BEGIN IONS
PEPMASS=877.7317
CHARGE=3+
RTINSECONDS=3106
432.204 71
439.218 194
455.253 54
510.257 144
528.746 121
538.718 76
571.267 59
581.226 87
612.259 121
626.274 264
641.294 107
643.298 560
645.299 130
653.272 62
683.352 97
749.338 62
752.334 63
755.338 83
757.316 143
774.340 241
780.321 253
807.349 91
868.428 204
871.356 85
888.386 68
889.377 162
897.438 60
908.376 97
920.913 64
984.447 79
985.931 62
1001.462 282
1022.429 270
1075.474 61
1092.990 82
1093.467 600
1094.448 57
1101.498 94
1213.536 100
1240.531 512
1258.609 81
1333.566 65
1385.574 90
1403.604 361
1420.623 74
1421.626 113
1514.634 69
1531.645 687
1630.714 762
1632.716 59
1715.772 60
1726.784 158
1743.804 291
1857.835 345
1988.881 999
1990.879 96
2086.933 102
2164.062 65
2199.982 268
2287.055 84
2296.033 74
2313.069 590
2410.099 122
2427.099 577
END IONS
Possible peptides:
  AQHDEAQQNAFYQVLNMPNLNAD [0.99]
Molecular formula: C112H167N33O39S
Calculated monoisotopic mass: 2630.1820 Da
Mass error: -3.3 ppm
Share of listed intensity explained: 80%
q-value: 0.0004
Organism: Staphylococcus aureus
Neutral mass: 2630.173 Da
Order taken from the database: A1-E5, A6-Q7, P18-N19, A22-D23
Fragment ions: b17 1988.88 | b14 1630.71 | b13 1531.65 | b10 1093.47 | b20 2313.07 | b21 2427.10 | y6 643.30 | b11 1240.53 | b12 1403.60 | b16 1857.84 | b15 1743.80 | y9 1001.46 | b9 1022.43 | b19 2199.98 | y6-NH3 626.27 | b7 780.32 | y7 774.34 | b15-NH3 1726.78 | internal PNLNA 510.26 | y7-NH3 757.32 | b21-NH3 2410.10 | b11-NH3++ 612.26 | b8 908.38 | b14-NH3++ 807.35 | b12-H2O 1385.57 | b5 581.23 | y8-NH3 871.36 | y9-NH3 984.45 | b10-NH3++ 538.72 | b20-NH3 2296.03 | y4 432.20 | b13-NH3 1514.63 | y8 888.39 | b16-NH3++ 920.91 | a7 752.33 | b17-H2O++ 985.93 | b10-H2O 1075.47 | internal QVLN 455.25

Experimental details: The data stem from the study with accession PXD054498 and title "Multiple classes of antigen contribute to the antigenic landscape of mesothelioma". In terms of species, the sample is from Homo sapiens. Sample details: material: pleural effusion cells; clinical group: epithelioid malignant pleural mesothelioma; extract: HLA class I peptides (W6/32 immunoprecipitation). The analysis was done without digesting the sample with a protease. Which instrument? Bruker Daltonics timsTOF series.